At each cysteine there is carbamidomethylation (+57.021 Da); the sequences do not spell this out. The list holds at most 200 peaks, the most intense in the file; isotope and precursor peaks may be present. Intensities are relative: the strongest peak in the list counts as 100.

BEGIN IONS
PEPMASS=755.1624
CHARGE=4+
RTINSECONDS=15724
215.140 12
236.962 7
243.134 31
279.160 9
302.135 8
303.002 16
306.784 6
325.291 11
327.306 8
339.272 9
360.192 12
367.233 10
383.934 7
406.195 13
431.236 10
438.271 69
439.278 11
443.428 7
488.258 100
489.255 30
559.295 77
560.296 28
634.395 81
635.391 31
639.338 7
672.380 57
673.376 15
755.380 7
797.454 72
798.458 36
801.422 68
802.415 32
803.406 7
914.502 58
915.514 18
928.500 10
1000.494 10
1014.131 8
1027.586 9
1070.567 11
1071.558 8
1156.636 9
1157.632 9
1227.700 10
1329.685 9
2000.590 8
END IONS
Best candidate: (+42.01)-ISVGAPVYMAAVIEYLAAEILELAGNAAR
Confidence in the match: 90%
Alternatives: n/a
Modified residues: acetylation on the N-terminus; Molecular formula: C137H221N33O41S; Monoisotopic mass: 3016.5943 Da; Protein match: Core histone macro-H2A.2 (MACROH2A2, Q9P0M6); Species: Homo sapiens
Peak labels: 431.236 [y4], 488.258 [y5], 559.295 [y6], 672.380 [y7], 801.422 [y8], 914.502 [y9], 1027.586 [y10], 1156.636 [y11], 243.134 [b2], 215.140 [a2], 360.192 [int. PVY], 406.195 [int. IEY], 560.296 [y6+i], 1157.632 [y11+i]

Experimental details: The sample originates from Homo sapiens. Conditions of this sample: material: cell line; strain: CAOV3. Proteolytic enzyme: trypsin. Fragmentation type: HCD.